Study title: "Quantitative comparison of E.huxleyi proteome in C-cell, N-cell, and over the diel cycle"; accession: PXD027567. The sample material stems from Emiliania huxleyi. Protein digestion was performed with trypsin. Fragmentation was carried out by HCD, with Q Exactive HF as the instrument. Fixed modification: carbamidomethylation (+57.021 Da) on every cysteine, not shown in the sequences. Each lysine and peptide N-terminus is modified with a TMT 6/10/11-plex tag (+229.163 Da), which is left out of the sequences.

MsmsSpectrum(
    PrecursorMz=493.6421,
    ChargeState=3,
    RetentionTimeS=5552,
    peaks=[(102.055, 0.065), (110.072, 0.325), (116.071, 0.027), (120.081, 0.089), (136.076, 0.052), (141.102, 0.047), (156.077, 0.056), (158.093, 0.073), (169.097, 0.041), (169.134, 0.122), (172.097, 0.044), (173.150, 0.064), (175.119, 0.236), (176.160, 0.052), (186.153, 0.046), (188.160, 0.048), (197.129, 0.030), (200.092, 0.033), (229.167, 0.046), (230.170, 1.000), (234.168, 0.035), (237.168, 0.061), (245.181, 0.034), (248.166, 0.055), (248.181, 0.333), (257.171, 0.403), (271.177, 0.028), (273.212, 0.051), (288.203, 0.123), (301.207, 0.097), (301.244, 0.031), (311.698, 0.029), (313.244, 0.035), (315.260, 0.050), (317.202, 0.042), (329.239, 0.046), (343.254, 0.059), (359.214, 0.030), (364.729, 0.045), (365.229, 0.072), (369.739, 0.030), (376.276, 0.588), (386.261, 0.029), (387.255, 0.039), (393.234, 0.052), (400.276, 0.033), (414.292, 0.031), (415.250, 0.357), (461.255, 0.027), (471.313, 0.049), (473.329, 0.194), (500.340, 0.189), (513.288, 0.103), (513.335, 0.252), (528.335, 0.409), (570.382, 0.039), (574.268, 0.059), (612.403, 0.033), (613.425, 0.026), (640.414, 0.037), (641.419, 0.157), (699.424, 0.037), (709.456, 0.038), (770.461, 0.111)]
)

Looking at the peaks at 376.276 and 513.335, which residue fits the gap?
The gap is 137.059, which matches histidine (H), residue mass 137.059.

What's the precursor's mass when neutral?
That works out to 1477.904 Da: (m/z − 1.00728) × 3.

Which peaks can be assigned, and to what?
y1 (376.276); y2 (513.335); y2++ (257.171); y3 (612.403); y4 (709.456); b1 (301.207); b2 (415.250); b3 (528.335); b4 (641.419); b5 (770.461); a1 (273.212); a2 (387.255); a3 (500.340); a4 (613.425); PV-CO internal (169.134); PV internal (197.129); immonium E (102.055); immonium H (110.072); intact tag (230.170)

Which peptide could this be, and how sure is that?
ANILEPVHK
Chance of being right: 0.99
Next best: nothing close

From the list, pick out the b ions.
b1, b2, b3, b4 and b5.